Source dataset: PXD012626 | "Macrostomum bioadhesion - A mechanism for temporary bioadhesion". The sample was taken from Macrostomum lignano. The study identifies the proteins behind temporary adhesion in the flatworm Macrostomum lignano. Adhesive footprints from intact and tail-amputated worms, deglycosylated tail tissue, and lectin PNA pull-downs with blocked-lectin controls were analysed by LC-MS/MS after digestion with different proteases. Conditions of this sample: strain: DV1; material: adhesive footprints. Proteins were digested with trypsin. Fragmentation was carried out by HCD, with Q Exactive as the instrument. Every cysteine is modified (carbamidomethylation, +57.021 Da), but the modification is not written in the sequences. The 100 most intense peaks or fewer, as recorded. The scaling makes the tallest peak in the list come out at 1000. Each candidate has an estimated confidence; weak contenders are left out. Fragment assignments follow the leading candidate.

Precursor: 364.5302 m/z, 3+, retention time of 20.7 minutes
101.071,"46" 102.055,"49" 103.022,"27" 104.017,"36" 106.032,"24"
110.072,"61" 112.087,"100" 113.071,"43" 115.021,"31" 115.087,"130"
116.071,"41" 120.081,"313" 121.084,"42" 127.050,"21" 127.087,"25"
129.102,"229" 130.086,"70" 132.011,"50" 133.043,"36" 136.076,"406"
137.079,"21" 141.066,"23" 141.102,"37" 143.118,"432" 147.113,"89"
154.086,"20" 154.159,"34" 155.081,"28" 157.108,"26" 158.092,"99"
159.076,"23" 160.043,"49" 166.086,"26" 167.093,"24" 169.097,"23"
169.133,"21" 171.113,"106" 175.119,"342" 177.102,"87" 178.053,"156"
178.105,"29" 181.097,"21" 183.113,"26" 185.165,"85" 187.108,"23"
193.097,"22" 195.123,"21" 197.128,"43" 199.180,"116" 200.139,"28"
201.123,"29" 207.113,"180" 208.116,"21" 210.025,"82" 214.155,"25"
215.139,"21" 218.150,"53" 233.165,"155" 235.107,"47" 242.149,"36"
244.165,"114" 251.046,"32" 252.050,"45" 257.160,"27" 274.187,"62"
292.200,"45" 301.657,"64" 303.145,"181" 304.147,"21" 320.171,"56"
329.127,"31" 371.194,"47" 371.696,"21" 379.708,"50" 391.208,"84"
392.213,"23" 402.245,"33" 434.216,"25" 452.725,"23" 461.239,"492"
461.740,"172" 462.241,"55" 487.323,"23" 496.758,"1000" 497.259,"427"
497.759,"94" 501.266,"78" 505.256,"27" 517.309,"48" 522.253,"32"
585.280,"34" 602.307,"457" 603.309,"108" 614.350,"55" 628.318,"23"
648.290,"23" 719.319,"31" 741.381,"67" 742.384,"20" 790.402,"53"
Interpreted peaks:
m/z 496.758: y8²⁺
m/z 461.239: y7²⁺
m/z 602.307: y5
m/z 143.118: a2
m/z 497.259: y8²⁺ iso1
m/z 136.076: immonium Y
m/z 175.119: y1
m/z 207.113: int(AY-CO)
m/z 461.740: y7²⁺ iso1
m/z 603.309: y5 iso1
m/z 171.113: b2
m/z 112.087: immonium R-NH3
m/z 158.092: y1-NH3
m/z 497.759: y8²⁺ iso2
m/z 391.208: int(AYR)
m/z 741.381: y6-NH3
m/z 301.657: y5²⁺
m/z 274.187: y2
m/z 320.171: int(YR)
m/z 462.241: y7²⁺ iso2
m/z 379.708: y6²⁺
m/z 371.194: y6-NH3²⁺
m/z 235.107: int(AY)
m/z 141.102: int(PA-CO)
m/z 133.043: immonium C(cam)
m/z 585.280: y5-NH3
m/z 329.127: int(PAC)
m/z 257.160: y2-NH3
m/z 505.256: y4
m/z 157.108: y1-H2O
m/z 434.216: y3
m/z 169.097: int(PA)
m/z 452.725: y7-NH3²⁺
m/z 392.213: int(AYR) iso1
m/z 137.079: immonium Y iso1
m/z 208.116: int(AY-CO) iso1
m/z 371.696: y6-NH3²⁺ iso1
m/z 742.384: y6-NH3 iso1
Match: VAYRPACVR (confident, 99%)
Modifications: only the fixed ones
Formula: C47H78N16O12S
Calculated monoisotopic mass: 1090.5706 Da
Mass error: -1.7 ppm
Matched intensity: 61%
Bond coverage: 8 of 8
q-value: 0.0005
Measured neutral mass: 1090.569 Da
Order not fixed by the main ion series: none